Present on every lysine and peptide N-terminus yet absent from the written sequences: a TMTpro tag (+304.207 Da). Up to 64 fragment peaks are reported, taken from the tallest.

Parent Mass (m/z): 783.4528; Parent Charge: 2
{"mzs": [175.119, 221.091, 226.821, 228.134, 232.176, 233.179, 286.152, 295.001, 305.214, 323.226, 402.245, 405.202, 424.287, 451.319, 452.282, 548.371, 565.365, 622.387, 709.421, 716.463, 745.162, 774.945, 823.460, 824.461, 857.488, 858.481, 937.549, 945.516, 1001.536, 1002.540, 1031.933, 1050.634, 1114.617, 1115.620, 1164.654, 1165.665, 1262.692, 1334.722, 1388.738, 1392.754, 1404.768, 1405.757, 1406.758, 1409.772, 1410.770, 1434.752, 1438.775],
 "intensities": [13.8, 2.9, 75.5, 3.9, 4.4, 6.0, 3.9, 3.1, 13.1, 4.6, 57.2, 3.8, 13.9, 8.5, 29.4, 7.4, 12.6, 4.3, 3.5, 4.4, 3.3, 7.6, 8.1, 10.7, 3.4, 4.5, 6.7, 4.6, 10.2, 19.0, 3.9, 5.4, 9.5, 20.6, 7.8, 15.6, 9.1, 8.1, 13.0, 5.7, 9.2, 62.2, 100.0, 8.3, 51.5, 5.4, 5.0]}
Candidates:
1) FIGSGGILDVQR | 99%
PTMs: only the fixed ones; Monoisotopic mass: 1564.8898 Da; Backbone bonds with an ion: 7 of 11; Measured neutral mass: 1564.891 Da; Order not fixed by the main ion series: I7-D9, V10-Q11
Explained peaks:
175.119	y1
228.134	internal-GGI
286.152	y2-NH3
305.214	tag ion
402.245	y3
424.287	a1
452.282	b1
565.365	b2
622.387	b3
709.421	b4
823.460	b6
857.488	y8
1001.536	y10
1114.617	y11
1164.654	b9

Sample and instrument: The protein sample was treated with trypsin for digestion. The measurements were made on Orbitrap Fusion Lumos.